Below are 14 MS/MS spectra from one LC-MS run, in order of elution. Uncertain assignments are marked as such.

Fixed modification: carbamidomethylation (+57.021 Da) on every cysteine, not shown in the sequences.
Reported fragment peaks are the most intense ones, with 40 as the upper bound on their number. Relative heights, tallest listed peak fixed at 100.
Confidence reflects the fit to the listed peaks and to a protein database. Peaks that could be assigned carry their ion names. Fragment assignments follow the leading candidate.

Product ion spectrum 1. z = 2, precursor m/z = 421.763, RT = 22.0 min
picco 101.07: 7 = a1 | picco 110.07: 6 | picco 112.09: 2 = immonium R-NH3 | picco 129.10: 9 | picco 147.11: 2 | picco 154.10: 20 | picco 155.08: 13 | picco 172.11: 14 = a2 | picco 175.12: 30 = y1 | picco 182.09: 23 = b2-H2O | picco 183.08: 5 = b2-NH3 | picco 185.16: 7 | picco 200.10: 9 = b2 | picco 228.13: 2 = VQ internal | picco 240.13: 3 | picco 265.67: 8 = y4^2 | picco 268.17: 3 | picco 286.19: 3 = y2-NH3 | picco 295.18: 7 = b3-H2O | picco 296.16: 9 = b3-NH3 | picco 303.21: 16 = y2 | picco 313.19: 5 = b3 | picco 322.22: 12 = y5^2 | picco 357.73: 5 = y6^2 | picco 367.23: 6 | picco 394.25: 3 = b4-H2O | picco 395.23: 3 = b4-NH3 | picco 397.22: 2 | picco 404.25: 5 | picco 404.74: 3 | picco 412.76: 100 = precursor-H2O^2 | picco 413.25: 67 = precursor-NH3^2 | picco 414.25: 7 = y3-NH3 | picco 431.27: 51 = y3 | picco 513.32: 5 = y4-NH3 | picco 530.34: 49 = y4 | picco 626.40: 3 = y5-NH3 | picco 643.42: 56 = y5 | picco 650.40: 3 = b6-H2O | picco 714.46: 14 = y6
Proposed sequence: QALVQKR - 0.99

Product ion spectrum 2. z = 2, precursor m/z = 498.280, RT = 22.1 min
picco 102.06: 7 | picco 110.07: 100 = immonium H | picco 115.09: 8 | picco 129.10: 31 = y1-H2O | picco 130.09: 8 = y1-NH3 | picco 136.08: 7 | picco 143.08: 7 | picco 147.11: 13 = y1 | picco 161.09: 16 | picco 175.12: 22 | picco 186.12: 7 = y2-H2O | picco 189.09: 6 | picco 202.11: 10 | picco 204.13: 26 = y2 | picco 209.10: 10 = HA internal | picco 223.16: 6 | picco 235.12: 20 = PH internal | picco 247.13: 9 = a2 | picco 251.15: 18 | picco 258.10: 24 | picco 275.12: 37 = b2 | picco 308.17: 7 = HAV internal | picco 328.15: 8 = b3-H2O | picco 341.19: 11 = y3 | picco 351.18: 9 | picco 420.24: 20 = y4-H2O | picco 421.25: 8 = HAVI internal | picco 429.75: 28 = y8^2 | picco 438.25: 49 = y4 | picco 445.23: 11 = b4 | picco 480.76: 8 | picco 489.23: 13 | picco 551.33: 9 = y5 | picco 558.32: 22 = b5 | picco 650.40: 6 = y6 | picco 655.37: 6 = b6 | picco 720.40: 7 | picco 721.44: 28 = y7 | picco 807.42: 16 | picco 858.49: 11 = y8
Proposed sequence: HHAVIPHGK - 0.99

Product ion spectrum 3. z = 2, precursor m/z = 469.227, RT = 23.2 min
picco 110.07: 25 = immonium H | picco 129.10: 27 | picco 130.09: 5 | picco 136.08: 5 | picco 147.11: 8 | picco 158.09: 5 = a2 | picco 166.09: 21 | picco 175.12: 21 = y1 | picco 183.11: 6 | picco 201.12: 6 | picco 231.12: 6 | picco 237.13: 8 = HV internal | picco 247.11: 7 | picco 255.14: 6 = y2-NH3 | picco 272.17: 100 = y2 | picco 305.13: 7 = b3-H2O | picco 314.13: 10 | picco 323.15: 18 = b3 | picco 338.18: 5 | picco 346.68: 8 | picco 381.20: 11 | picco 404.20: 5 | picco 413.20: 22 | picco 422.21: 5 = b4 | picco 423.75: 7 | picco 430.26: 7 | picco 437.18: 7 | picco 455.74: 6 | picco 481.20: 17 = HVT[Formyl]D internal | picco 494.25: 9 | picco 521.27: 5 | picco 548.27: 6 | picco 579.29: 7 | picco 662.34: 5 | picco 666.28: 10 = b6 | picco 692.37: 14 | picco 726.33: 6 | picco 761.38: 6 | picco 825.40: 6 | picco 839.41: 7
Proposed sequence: NAHVT[Formyl]DPR - 0.85

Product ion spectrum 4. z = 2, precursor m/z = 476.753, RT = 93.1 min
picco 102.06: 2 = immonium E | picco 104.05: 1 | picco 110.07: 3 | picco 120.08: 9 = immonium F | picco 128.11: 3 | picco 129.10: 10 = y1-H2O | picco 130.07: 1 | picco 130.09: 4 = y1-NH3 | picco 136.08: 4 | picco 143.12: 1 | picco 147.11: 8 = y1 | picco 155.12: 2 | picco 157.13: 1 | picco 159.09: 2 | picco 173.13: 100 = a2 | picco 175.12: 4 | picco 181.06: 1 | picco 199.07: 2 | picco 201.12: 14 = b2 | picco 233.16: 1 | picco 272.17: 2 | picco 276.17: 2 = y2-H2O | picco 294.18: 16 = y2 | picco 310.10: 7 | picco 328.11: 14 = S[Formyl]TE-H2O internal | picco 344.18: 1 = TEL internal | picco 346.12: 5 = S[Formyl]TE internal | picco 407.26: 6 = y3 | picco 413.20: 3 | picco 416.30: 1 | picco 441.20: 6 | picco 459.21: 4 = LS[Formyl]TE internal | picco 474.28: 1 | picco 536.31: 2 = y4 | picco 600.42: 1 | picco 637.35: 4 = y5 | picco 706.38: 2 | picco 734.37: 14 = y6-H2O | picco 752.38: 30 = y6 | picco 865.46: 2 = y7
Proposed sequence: SLS[Formyl]TELFK - 0.45; else SLS[Formyl]TEIFK - 0.45
Leucine and isoleucine cannot be told apart here.

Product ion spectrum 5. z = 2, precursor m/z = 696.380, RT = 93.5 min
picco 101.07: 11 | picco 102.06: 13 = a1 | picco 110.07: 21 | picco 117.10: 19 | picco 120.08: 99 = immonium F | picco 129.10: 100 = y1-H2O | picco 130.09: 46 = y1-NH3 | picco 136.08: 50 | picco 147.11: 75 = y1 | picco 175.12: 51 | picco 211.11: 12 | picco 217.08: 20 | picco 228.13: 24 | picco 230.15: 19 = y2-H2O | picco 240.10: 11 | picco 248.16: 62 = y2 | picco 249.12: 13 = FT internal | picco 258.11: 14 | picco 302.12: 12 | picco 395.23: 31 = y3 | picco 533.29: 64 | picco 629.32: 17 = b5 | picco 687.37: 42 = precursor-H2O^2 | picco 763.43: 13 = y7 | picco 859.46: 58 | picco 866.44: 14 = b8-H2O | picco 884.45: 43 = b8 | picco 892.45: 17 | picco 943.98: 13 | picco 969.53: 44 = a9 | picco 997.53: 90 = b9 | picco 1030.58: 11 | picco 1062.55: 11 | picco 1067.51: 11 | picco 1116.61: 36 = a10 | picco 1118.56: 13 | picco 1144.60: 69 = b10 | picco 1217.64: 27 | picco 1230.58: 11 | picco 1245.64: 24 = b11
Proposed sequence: [Formyl]-TETIRPASIFTK - 0.30; else TET[Formyl]IRPASIFTK - 0.05
Too few site-determining ions to place the modification firmly.

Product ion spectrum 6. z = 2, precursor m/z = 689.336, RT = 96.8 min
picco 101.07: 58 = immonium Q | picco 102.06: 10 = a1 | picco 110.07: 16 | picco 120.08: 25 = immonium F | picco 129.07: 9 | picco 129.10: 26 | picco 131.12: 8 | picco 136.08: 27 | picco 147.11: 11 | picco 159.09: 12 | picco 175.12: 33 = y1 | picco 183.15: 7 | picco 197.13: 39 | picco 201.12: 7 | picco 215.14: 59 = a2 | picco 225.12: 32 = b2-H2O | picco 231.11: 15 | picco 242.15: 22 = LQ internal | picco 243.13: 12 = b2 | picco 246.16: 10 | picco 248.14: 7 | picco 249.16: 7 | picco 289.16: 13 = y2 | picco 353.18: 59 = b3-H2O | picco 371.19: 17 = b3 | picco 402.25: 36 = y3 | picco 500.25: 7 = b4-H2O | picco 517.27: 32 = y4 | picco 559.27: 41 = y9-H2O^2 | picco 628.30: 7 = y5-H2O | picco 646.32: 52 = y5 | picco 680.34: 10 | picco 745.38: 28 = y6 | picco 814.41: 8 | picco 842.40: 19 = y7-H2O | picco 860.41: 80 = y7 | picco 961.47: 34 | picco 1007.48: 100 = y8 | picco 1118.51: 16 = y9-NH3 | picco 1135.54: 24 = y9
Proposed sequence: ELQFS[Formyl]VEDINR - 0.90

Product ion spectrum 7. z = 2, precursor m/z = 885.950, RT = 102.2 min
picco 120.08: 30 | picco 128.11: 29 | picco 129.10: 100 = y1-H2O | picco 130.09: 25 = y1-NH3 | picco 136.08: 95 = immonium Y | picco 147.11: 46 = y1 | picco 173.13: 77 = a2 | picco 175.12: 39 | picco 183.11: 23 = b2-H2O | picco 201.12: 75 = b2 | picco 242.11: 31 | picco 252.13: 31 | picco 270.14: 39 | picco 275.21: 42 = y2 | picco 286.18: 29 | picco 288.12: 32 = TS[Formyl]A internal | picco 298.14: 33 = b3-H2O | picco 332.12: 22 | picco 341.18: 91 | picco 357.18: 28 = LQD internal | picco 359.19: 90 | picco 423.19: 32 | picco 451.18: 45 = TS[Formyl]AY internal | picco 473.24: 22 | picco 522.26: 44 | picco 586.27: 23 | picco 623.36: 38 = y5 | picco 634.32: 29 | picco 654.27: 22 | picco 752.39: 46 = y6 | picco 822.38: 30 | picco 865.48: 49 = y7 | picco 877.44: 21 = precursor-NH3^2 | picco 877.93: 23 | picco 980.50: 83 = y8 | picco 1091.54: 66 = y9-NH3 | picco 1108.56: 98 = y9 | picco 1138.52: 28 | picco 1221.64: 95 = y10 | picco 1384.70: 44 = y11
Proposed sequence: VTS[Formyl]AYLQDIENAYKK - 0.65

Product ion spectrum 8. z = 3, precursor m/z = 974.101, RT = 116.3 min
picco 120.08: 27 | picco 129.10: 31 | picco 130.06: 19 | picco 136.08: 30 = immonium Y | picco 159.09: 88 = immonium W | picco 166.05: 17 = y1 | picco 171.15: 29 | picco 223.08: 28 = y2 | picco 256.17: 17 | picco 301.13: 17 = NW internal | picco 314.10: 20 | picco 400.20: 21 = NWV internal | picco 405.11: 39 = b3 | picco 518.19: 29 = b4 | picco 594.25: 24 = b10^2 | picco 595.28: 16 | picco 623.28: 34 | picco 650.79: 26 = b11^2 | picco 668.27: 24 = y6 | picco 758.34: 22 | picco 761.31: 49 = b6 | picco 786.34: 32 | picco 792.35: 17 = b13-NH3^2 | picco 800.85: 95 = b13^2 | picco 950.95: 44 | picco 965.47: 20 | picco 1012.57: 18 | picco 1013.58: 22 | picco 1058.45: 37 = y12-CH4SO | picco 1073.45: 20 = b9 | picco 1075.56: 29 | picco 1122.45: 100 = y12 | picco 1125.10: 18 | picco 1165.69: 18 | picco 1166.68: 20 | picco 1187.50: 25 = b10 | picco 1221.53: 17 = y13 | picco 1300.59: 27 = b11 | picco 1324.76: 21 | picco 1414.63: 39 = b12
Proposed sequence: [Formyl]-TCDIKDPSQNINWVVPEGGGGPAYNGM[Oxidation] - 0.90

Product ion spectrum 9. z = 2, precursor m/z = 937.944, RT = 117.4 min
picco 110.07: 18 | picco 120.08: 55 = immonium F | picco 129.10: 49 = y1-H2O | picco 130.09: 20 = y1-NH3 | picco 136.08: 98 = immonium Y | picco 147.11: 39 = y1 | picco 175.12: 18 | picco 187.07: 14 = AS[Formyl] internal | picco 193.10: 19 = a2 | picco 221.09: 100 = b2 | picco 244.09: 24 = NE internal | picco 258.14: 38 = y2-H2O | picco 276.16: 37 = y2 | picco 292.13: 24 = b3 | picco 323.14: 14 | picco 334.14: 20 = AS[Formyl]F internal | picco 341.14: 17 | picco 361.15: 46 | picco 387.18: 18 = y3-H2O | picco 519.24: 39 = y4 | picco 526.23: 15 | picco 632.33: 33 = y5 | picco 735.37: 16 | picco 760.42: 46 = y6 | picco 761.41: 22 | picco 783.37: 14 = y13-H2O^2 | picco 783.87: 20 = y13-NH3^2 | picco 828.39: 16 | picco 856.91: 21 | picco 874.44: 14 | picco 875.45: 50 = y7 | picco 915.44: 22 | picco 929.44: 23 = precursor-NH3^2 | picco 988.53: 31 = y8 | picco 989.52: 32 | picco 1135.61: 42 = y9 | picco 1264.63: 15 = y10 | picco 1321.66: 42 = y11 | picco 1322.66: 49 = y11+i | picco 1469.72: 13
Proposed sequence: YGAS[Formyl]FGEFIDKLNEEK - 0.65

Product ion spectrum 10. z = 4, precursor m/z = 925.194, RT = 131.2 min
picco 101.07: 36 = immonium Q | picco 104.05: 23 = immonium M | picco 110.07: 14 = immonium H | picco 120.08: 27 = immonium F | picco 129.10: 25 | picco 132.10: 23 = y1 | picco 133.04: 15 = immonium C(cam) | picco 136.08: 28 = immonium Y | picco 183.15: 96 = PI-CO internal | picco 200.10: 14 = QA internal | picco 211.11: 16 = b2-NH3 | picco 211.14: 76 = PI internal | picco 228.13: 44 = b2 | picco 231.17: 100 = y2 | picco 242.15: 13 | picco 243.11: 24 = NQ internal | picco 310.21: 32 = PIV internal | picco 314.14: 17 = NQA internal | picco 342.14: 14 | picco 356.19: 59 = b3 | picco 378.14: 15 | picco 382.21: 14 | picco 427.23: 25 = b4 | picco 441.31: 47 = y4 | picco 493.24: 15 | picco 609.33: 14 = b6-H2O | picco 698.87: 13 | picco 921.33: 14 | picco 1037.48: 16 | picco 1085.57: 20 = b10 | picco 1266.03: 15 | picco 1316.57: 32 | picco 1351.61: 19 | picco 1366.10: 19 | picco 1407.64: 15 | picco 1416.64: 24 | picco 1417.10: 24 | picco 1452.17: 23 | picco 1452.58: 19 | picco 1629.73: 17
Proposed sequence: LNQATVTSNRPGLFYGQCSEICGSNHSFMPIVL - 0.60

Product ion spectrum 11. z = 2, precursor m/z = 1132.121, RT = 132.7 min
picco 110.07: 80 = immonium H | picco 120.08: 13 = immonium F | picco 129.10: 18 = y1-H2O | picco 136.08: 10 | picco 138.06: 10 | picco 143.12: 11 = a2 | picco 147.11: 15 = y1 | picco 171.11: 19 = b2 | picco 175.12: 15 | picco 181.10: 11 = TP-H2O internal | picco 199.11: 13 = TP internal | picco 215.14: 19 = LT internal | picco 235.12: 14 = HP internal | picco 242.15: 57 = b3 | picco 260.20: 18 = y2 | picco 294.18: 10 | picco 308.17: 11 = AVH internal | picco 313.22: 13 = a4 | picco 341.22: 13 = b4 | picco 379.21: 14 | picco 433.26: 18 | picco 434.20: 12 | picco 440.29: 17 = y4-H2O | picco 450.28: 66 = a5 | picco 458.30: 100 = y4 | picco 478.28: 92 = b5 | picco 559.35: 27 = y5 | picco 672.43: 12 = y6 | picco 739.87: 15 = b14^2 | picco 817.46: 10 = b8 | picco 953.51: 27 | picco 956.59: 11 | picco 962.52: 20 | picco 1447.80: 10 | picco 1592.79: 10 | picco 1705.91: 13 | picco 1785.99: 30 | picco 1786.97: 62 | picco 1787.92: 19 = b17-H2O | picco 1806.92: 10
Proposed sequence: GIAVHPELFS[Formyl]IDNGLLTPTLK - 0.85

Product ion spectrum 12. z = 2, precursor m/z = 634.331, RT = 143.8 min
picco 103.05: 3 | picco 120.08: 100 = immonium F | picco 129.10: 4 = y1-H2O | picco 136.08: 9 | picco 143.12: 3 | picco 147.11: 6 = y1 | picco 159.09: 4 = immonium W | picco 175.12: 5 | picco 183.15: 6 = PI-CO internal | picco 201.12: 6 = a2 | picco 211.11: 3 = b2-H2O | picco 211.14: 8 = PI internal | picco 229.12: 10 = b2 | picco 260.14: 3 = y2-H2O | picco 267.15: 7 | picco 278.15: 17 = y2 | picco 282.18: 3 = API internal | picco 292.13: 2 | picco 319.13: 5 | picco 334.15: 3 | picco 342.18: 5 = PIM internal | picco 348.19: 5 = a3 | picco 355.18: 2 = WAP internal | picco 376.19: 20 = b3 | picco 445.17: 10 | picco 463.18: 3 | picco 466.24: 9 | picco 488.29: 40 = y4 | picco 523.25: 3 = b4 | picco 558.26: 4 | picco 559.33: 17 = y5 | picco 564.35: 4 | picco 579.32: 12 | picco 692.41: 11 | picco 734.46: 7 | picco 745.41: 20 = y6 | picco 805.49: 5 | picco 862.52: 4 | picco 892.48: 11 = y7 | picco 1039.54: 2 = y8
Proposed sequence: [Formyl]-TVFFWAPIMK - 0.85; else T[Formyl]VFFWAPIMK - 0.05
Too few site-determining ions to place the modification firmly.

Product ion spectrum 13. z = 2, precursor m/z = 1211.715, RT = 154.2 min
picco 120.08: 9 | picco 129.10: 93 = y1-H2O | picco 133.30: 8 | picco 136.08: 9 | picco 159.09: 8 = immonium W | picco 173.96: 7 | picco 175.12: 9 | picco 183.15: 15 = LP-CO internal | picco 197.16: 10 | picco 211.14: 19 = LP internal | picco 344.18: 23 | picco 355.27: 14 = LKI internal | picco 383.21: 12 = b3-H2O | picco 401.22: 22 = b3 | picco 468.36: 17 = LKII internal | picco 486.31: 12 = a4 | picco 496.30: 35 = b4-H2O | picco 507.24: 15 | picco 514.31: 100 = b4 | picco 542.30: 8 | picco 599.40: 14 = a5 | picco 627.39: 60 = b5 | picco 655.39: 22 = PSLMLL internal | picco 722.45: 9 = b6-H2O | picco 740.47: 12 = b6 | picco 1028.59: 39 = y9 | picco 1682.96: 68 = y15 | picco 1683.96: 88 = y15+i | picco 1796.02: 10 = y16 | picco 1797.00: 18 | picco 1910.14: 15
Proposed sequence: [Formyl]-MLKIILPSLMLLPLTWLSSPK - 0.30

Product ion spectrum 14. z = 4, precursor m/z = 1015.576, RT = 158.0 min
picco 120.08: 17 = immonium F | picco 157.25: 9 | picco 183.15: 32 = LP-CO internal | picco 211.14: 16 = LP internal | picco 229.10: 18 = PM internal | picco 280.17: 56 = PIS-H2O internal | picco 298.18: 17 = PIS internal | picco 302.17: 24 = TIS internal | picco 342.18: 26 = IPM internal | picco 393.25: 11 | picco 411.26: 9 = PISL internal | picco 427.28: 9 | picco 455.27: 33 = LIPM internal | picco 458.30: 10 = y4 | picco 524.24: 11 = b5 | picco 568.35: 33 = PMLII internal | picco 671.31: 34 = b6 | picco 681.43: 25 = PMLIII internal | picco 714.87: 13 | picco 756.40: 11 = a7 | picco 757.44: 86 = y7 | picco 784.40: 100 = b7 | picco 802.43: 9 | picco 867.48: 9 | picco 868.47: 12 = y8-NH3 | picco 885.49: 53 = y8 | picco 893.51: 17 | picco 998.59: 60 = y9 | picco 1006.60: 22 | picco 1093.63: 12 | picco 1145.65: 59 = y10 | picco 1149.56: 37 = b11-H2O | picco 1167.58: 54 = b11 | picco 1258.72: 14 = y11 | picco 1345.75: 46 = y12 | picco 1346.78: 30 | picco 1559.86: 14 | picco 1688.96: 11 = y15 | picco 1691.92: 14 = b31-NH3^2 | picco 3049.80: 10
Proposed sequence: S[Formyl]SLAHFLPQGTPISLIPMLIIIETISLFIQPMALAVR - 0.15; else SS[Formyl]LAHFLPQGTPISLIPMLIIIETISLFIQPMALAVR - 0.15; else [Formyl]-SSLAHFLPQGTPISLIPMLIIIETISLFIQPMALAVR - 0.05
Too few site-determining ions to place the modification firmly.

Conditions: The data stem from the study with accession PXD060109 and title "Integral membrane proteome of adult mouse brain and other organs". This sample is of Mus musculus origin. The peptides come from proteins digested with trypsin.